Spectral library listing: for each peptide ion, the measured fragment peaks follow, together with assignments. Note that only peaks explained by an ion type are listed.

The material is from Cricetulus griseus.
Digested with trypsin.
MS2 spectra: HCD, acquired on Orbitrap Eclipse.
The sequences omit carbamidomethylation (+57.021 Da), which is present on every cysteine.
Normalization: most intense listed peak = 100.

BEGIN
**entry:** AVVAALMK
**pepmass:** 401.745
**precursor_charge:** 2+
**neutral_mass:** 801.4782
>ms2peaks
84.080,29 [imm K-NH3];
86.096,88 [imm L/I];
104.052,5 [imm M];
129.102,25 [y1-H2O];
130.086,14 [y1-NH3];
143.117,100 [a2];
147.112,20 [y1];
157.133,4 [int AL-CO];
171.112,49 [b2];
171.149,8 [int VV-CO];
185.128,4 [int AL];
199.144,4 [int VV];
242.150,16 [int VAA];
256.164,7 [int AAL];
270.180,5 [b3];
278.154,13 [y2];
355.232,6 [int VAAL];
387.207,3 [int AALM];
391.234,6 [y3];
462.277,12 [y4];
533.310,27 [y5];
632.378,60 [y6]
END
Estimated confidence: very strong